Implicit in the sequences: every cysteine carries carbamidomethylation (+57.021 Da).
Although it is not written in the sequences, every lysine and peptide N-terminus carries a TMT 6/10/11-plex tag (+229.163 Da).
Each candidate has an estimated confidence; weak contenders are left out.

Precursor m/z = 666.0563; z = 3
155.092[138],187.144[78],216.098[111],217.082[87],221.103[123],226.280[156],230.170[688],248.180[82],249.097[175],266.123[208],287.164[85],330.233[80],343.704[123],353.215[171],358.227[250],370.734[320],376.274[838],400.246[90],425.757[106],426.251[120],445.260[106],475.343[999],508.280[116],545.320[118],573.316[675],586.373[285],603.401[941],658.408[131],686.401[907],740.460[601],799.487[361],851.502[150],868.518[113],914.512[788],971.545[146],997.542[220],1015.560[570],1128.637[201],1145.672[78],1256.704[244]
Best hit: QSQLIDTLQHQVK - almost certain
Mods: only the fixed ones; Formula: C82[13C]8H152N22[15N]2O26; Monoisotopic mass: 1995.1519 Da; Cleavages seen: 12 of 12; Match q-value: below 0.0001; Order not fixed by the main ion series: none
Matched peaks:
m/z 216.098: internal SQ
m/z 217.082: internal DT
m/z 230.170: cleaved tag
m/z 266.123: internal QH
m/z 330.233: a1
m/z 358.227: b1
m/z 370.734: y4^2
m/z 376.274: y1
m/z 426.251: y5-NH3^2
m/z 445.260: b2
m/z 475.343: y2
m/z 545.320: a3
m/z 573.316: b3
m/z 586.373: y3-NH3
m/z 603.401: y3
m/z 658.408: a4
m/z 686.401: b4
m/z 740.460: y4
m/z 799.487: b5
m/z 868.518: y5
m/z 914.512: b6
m/z 997.542: b7-H2O
m/z 1015.560: b7
m/z 1128.637: b8
m/z 1256.704: b9

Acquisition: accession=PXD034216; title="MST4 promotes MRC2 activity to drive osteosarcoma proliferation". Sample source (organism): Homo sapiens. Experimental condition: strain: SaOS-2; material: osteosarcoma cells; tmt mix: MST4 overexpression and empty vector control, three replicates each. The protease here was trypsin. MS instrument: Orbitrap Fusion | fragmentation: HCD.